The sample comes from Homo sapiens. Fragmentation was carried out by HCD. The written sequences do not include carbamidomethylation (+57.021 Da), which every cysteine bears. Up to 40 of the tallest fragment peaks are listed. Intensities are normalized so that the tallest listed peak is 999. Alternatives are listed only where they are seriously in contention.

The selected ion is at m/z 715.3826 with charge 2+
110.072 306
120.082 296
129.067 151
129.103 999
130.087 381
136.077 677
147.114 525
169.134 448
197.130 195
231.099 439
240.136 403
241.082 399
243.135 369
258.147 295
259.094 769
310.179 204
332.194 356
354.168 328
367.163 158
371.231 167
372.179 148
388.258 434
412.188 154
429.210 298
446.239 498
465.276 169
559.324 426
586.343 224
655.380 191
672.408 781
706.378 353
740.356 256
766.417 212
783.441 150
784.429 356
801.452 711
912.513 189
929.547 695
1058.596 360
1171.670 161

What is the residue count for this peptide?
The peptide is 12 residues long.

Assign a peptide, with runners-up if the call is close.
EQ[Deamidated]LEKELLNGQK (99%)

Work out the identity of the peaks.
147.114,y_1
332.194,y_3
446.239,y_4
559.324,y_5
672.408,y_6
801.452,y_7
929.547,y_8
465.276,y_8++
1058.596,y_9
1171.670,y_10
586.343,y_10++
259.094,b_2
372.179,b_3
129.103,y_1-H2O
130.087,y_1-NH3
258.147,y_2-NH3
429.210,y_4-NH3
655.380,y_6-NH3
783.441,y_7-H2O
784.429,y_7-NH3
912.513,y_8-NH3
241.082,b_2-H2O
354.168,b_3-H2O
740.356,b_6-H2O
231.099,a_2
706.378,prec-H2O++
243.135,internal Q[Deamidated]L
371.231,internal LEK

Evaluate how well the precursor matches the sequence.
The m/z should be 715.3803 in theory, so the error is +3.2 ppm.

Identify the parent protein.
Glycerol-3-phosphate dehydrogenase [NAD(+)], cytoplasmic (GPD1, P21695), residues 285 to 296.